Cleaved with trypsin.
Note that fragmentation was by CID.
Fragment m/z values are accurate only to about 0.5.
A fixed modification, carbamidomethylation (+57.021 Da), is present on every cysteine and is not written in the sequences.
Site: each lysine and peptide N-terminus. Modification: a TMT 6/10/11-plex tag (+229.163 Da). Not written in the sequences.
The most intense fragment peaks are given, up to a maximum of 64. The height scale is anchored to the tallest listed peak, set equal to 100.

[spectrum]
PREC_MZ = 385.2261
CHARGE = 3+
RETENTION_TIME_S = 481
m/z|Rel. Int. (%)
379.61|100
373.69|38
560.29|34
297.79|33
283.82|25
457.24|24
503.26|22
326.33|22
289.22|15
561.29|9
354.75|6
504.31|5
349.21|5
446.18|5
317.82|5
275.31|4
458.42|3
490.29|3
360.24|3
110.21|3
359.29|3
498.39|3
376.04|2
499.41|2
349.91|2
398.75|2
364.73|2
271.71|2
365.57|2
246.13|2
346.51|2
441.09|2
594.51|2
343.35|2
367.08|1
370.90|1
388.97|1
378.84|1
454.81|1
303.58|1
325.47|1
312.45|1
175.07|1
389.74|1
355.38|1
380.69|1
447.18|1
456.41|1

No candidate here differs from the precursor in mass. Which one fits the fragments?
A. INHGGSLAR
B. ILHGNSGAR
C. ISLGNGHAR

Option A, INHGGSLAR. How many b and y ions match? 15 for A, 12 for B and 5 for C.

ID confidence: high, 99%
Peak identities: 359.29 y3; 503.26 y5; 560.29 y6; 349.21 y7²⁺; 457.24 b2; 297.79 b3²⁺; 326.33 b4²⁺; 354.75 b5²⁺; 490.29 b8²⁺; 458.42 b2 iso1; 504.31 y5 iso1; 561.29 y6 iso1